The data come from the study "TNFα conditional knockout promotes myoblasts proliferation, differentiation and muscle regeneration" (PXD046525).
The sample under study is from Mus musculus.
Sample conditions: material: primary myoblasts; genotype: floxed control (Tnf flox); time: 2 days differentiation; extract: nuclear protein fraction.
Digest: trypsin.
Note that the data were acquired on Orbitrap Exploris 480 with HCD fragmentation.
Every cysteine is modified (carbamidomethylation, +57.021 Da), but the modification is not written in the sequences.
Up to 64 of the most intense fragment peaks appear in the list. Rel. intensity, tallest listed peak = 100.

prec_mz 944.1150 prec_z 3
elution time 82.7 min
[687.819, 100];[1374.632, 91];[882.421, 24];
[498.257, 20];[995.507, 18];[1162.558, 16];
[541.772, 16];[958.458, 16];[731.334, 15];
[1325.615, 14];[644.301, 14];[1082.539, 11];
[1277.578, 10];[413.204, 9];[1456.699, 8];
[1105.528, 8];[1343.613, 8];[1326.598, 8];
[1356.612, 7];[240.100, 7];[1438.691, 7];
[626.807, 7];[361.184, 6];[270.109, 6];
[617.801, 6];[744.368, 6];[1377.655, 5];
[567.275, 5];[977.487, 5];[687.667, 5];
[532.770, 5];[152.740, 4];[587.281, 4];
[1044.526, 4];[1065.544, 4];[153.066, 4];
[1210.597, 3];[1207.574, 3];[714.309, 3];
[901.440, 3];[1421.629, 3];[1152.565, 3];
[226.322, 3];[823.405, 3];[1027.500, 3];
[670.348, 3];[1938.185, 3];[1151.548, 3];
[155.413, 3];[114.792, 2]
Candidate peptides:
1) SPLDPDSGLLSCTLPN(+0.98)GFGGLSGPEGER (confidence 98%)
PTMs: deamidation on N16; Molecular formula: C120H188N32O45S; Calculated monoisotopic mass: 2829.3127 Da; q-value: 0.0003; Neutral mass: 2829.323 Da
What each peak is:
int PN(+0.98)G 270.109
y3+ 361.184
b4+ 413.204
y5+ 587.281
y6+ 644.301
y14++ 687.819
y7-NH3+ 714.309
y7+ 731.334
y15++ 744.368
b9+ 882.421
y9+ 901.440
y10+ 958.458
b10-H2O+ 977.487
b10+ 995.507
b11+ 1082.539
y11+ 1105.528
y12+ 1162.558
y13+ 1277.578
b13-H2O+ 1325.615
b13+ 1343.613
y14-H2O+ 1356.612
y14+ 1374.632
b14-H2O+ 1438.691
b14+ 1456.699